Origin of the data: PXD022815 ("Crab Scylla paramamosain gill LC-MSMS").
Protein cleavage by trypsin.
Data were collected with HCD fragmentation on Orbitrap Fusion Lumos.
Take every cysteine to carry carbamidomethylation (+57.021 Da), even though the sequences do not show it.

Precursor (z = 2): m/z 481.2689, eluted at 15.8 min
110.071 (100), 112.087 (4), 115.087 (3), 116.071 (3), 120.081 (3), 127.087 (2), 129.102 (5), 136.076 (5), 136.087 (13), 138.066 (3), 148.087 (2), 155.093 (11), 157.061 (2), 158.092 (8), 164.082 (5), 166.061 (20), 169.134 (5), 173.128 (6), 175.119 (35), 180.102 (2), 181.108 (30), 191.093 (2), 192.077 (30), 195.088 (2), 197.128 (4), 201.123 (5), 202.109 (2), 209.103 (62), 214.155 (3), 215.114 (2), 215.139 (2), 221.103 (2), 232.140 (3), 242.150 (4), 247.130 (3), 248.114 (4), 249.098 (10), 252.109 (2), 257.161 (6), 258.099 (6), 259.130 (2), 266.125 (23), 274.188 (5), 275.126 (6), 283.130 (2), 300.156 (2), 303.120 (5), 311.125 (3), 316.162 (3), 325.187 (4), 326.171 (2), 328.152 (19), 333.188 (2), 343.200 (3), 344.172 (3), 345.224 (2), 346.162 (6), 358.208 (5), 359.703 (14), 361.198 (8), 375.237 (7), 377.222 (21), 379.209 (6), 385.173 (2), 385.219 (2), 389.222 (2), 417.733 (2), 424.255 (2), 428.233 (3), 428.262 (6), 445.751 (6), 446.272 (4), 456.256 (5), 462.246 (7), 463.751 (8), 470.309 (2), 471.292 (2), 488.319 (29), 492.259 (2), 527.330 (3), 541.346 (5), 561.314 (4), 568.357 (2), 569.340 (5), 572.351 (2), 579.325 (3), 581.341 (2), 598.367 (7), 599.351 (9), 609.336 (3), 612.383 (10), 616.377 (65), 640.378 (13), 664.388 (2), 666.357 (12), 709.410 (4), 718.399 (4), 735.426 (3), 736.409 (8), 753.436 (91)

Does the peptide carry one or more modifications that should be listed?
None to report.

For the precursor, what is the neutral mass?
In daltons, 960.523, from (m/z − 1.00728) × 2.

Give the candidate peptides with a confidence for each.
AHHQLTVR
Estimated probability: 99%

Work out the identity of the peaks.
110.071 is imm. H | 112.087 is imm. R-NH3 | 158.092 is y1-NH3 | 173.128 is internal-TV-CO | 175.119 is y1 | 181.108 is a2 | 191.093 is b2-H2O | 197.128 is internal-LT-H2O | 201.123 is internal-TV | 209.103 is b2 | 214.155 is internal-QL-CO | 215.139 is internal-LT | 242.150 is internal-QL | 247.130 is internal-HH-CO | 257.161 is y2-NH3 | 266.125 is internal-HQ | 274.188 is y2 | 275.126 is internal-HH | 325.187 is internal-QLT-H2O | 328.152 is b3-H2O | 343.200 is internal-QLT | 346.162 is b3 | 358.208 is y3-NH3 | 375.237 is y3 | 377.222 is y6^2+ | 379.209 is internal-HQL | 445.751 is y7^2+ | 470.309 is y4-H2O | 471.292 is y4-NH3 | 488.319 is y4 | 598.367 is y5-H2O | 599.351 is y5-NH3 | 616.377 is y5 | 735.426 is y6-H2O | 736.409 is y6-NH3 | 753.436 is y6